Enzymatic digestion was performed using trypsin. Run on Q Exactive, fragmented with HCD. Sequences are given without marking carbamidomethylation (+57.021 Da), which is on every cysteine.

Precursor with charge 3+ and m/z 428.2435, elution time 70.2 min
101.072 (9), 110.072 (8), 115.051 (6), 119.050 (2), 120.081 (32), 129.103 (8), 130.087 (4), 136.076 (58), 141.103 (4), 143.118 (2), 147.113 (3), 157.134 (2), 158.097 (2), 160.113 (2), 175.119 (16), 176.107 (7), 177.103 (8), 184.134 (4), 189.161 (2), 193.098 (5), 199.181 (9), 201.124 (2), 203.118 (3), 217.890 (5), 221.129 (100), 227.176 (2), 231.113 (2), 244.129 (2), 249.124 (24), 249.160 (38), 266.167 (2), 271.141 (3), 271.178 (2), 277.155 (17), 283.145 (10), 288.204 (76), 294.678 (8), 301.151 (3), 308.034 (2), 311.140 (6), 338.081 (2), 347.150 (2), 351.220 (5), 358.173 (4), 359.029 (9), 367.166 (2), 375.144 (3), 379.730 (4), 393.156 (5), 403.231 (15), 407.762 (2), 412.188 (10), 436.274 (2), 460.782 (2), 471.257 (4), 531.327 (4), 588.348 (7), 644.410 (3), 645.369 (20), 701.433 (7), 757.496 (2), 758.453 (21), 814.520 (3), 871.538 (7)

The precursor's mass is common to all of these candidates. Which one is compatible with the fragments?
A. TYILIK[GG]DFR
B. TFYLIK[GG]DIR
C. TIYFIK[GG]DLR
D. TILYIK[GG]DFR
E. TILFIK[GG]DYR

Option B. For the b and y ions, the match counts are 1 for A, 10 for B, 6 for C, 1 for D and 1 for E.

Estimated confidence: very high
Peak identities:
221.129: a2
288.204: y2
136.076: immonium Y
249.160: internal YL-CO
120.081: immonium F
249.124: b2
758.453: y5
645.369: y4
277.155: internal YL
175.119: y1
403.231: y3
283.145: internal FY-CO
412.188: b3
199.181: internal LI-CO
871.538: y6
311.140: internal FY
379.730: y5 2+
471.257: internal IK[GG]D
358.173: internal K[GG]D
227.176: internal LI
231.113: b2-H2O
271.178: y2-NH3
436.274: y6 2+